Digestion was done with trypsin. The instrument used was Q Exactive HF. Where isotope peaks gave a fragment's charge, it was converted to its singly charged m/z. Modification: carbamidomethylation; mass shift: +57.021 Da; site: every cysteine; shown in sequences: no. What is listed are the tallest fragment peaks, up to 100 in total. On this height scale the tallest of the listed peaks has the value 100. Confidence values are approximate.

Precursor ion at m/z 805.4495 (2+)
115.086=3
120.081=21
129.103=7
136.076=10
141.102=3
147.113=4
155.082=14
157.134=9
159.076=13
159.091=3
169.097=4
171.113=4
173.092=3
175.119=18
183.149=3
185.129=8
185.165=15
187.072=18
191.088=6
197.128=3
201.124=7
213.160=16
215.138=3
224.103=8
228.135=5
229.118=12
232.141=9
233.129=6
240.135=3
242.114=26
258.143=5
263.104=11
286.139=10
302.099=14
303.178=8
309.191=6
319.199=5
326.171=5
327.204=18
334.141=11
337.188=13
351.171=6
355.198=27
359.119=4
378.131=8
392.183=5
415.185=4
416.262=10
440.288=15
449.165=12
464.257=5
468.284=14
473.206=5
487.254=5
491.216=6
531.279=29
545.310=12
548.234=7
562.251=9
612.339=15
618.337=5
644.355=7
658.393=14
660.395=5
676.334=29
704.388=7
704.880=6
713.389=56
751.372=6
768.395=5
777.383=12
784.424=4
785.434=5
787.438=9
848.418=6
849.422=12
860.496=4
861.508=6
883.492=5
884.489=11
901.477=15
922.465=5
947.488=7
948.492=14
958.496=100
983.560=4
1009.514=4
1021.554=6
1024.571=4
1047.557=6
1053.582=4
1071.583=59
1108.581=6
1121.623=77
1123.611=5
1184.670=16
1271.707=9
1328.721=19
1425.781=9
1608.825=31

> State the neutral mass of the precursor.
Applying (m/z − 1.00728) × 2 yields 1608.884 Da.

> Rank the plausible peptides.
LAPGSLLGNEIELAGR
Conf.: almost certain

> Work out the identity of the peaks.
- a(2), 157.134
- y(1), 175.119
- b(2), 185.129
- int(PGS-H2O), 224.103
- y(2), 232.141
- int(GSL-H2O), 240.135
- int(PGS), 242.114
- int(GSL), 258.143
- y(3), 303.178
- int(PGSL), 355.198
- y(4), 416.262
- int(PGSLL), 468.284
- y(5), 545.310
- y(6), 658.393
- y(14)-H2O²⁺, 704.388
- y(14)-NH3²⁺, 704.880
- y(14)²⁺, 713.389
- y(7), 787.438
- y(8), 901.477
- y(9), 958.496
- y(10)-H2O, 1053.582
- y(10), 1071.583
- y(11), 1184.670
- y(12), 1271.707
- y(13), 1328.721
- y(14), 1425.781

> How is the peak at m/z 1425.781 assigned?
The peak at m/z 1425.781 belongs to y(14), i.e. the last 14 residues (PGSLLGNEIELAGR), charge 1+.

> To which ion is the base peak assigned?
m/z 958.496: y(9), the last 9 residues (GNEIELAGR), charge 1+.

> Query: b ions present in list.
b2.

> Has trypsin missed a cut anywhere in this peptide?
Missed sites: 0.